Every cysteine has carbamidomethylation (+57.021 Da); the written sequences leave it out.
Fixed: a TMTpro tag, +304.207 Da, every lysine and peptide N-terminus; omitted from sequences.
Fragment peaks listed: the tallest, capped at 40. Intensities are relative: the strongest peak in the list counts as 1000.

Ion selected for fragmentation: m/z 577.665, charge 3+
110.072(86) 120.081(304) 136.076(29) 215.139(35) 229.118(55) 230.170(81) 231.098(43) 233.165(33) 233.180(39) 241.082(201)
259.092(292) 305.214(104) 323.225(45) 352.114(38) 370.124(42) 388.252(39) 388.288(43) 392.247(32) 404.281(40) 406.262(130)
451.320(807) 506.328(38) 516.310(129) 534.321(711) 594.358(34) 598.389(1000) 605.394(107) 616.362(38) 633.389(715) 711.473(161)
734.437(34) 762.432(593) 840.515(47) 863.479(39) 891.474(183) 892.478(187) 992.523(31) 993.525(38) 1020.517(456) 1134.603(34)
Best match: TQVEEELFK (confidence 0.99)
Modified residues: only the fixed ones | Monoisotopic mass: 1729.9747 Da | Intensity explained: 91% | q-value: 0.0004 | Protein match: Plectin isoform X1 (LOC103048428, A0A9F3QTW4) | Taxon: Python bivittatus
What each peak is:
451.320: y1
598.389: y2
711.473: y3
840.515: y4
406.262: b1
534.321: b2
633.389: b3
762.432: b4
891.474: b5
1020.517: b6
516.310: b2-H2O
616.362: b3-NH3
506.328: a2
605.394: a3
734.437: a4
863.479: a5
992.523: a6
229.118: int(VE)
231.098: int(EE-CO)
241.082: int(EE-H2O)
259.092: int(EE)
120.081: imm(F)
305.214: intact tag
892.478: b5 isotope
993.525: a6 isotope

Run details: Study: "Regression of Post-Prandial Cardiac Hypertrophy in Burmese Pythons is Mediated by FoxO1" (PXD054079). Organism: Python bivittatus. The sample: material: heart ventricle tissue; mixed: pooled feeding timepoints (TMT multiplex). Enzymatic digestion was performed using trypsin. Instrument of acquisition: Q Exactive HF-X. Fragments with a clear isotope pattern were recalculated as singly charged ions.